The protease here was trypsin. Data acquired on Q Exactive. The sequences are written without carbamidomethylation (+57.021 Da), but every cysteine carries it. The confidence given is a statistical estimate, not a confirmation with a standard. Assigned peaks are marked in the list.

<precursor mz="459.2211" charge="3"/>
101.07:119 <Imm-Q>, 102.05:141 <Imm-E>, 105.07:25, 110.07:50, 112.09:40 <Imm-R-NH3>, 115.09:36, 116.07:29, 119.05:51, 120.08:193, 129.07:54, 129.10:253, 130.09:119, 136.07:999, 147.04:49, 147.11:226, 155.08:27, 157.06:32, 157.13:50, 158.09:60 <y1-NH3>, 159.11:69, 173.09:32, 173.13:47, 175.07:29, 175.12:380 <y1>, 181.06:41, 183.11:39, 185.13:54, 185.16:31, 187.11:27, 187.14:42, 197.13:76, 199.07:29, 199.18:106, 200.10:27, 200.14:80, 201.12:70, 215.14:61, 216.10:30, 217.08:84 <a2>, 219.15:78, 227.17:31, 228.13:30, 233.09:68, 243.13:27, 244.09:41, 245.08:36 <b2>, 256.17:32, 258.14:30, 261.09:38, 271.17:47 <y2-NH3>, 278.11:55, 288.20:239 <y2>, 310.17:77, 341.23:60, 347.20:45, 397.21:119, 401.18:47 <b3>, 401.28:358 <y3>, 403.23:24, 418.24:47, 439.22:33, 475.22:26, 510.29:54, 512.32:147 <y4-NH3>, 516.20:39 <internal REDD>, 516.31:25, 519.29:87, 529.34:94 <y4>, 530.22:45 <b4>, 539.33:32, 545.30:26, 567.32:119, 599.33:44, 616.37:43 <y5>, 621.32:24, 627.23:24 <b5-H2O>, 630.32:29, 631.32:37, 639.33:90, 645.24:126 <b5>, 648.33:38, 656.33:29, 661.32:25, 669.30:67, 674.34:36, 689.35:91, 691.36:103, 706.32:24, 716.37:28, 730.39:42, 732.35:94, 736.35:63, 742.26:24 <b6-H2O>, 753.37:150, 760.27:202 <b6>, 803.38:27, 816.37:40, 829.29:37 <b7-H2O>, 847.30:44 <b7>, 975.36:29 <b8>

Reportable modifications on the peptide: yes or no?
No, none to report.

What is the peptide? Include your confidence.
DEREDDSQLIR
Assignment confidence: 0.99

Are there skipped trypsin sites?
Total missed: 1 (after R3).

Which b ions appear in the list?
b2, b3, b4, b5, b6, b7 and b8.

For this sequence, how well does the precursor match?
The m/z should be 459.2198 in theory, so the error is +2.9 ppm.